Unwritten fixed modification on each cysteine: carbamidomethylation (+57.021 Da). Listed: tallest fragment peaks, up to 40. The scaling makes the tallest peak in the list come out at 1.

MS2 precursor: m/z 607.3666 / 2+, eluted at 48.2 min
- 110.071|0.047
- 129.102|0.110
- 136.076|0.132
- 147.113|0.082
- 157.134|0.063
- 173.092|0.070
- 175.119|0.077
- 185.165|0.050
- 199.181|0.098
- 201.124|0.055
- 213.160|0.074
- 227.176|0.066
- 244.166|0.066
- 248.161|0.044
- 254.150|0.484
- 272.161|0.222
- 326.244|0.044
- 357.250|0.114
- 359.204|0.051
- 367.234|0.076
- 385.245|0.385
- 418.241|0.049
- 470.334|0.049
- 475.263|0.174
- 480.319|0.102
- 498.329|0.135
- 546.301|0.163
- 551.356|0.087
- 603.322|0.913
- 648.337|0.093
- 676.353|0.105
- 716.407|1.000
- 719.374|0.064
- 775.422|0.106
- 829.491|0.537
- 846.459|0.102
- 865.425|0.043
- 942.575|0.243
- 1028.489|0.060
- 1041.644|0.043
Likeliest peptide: ATVLIIGAGGVSR
Confidence: 99%
Modifications: none | Formula: C53H96N16O16 | Calculated monoisotopic mass: 1212.7190 Da | Error: -0.3 ppm | Bonds covered: 9 of 12 | Observed mass: 1212.719 Da
Fragment assignments: {"175.119": "y1", "418.241": "y4", "475.263": "y5", "546.301": "y6", "603.322": "y7", "716.407": "y8", "829.491": "y9", "942.575": "y10", "1041.644": "y11", "173.092": "b2", "272.161": "b3", "385.245": "b4", "498.329": "b5", "254.150": "b3-H2O", "367.234": "b4-H2O", "480.319": "b5-H2O", "244.166": "a3", "357.250": "a4", "470.334": "a5", "185.165": "int VL-CO", "199.181": "int LI-CO", "201.124": "int TV", "213.160": "int VL", "227.176": "int LI", "326.244": "int VLI"}
Likely also present: KSTPYAAQQAVEDALTK/3 at m/z 607.65, with y1 147.113, y2 248.161, b6 648.337, y6 676.353, b7 719.374, y7 775.422, y8 846.459

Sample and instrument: Species listed for the study: Sulfurospirillum multivorans and Sulfurospirillum cavolei NBRC 109482. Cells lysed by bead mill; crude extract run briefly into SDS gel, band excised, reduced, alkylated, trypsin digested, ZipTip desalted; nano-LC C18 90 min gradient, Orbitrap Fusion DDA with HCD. Sample conditions: material: cells; extract: crude extract, short SDS gel cleanup. Protease used: trypsin. Which instrument and fragmentation? Orbitrap Fusion and HCD.